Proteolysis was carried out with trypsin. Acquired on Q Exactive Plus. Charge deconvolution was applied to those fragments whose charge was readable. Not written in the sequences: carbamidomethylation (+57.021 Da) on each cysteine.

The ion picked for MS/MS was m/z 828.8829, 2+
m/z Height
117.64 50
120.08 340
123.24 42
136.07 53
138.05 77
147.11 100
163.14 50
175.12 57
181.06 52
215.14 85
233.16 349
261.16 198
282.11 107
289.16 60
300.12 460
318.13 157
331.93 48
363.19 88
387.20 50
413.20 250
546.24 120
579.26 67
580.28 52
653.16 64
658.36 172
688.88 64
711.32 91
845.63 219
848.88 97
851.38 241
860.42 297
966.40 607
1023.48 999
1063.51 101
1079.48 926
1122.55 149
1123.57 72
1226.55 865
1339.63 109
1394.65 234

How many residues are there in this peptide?
Peptide length = 15 residues.

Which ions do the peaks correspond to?
120.08,immonium F
147.11,y1+
215.14,int. TL
233.16,int. LF-CO
261.16,int. LF
300.12,b3-H2O+
318.13,b3+
363.19,y3+
413.20,b4-H2O+
579.26,y5+
851.38,y8+
966.40,y9+
1079.48,y10+
1226.55,y11+
1339.63,y12+

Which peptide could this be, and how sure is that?
1. ESTLFLDNSATDSEK (prob. 99%)